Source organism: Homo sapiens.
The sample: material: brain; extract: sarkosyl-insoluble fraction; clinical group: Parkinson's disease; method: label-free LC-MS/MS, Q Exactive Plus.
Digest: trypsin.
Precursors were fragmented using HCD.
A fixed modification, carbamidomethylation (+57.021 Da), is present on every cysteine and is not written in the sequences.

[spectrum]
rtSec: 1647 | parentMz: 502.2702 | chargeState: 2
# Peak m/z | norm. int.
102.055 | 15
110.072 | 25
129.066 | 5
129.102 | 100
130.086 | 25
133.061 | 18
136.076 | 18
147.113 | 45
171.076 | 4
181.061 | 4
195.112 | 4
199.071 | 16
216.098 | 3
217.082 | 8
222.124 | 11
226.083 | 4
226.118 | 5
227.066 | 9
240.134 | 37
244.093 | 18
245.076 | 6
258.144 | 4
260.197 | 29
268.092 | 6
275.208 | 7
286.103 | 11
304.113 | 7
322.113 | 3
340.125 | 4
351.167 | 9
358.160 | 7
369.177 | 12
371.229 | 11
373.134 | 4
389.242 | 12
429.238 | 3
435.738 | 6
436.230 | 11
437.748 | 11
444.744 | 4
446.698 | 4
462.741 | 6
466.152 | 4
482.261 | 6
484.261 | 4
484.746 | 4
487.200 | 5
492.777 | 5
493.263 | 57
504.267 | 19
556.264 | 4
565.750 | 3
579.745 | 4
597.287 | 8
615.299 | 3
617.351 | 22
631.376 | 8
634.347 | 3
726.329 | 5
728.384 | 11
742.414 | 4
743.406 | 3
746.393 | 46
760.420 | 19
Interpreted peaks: y1-H2O at 129.10; precursor-H2O++ at 493.26; y6 at 746.39; y1 at 147.11; b2-H2O at 240.13; y2 at 260.20; y1-NH3 at 130.09; y5 at 617.35; y4 at 504.27; a1 at 102.06; b3-H2O at 369.18; y3 at 389.24; y3-H2O at 371.23; y6-H2O at 728.38; y7++ at 437.75; int. DE-H2O at 227.07; int. DE-CO at 217.08; b5-H2O at 597.29; int. ELD at 358.16; b4-H2O at 482.26; int. DE at 245.08; b6-H2O at 726.33; b2 at 258.14; b5 at 615.30; y7-NH3++ at 429.24
Rank 1: EKELDELK
Probability correct: 99%
PTMs: none
Molecular formula: C43H74N10O17
Intensity explained: 64%
Bonds covered: 7 of 7
Protein: Sodium/potassium-transporting ATPase subunit alpha-2 (ATP1A2, P50993)
Protein positions: 27-34
Organism: Homo sapiens
Stretches of unproven order: none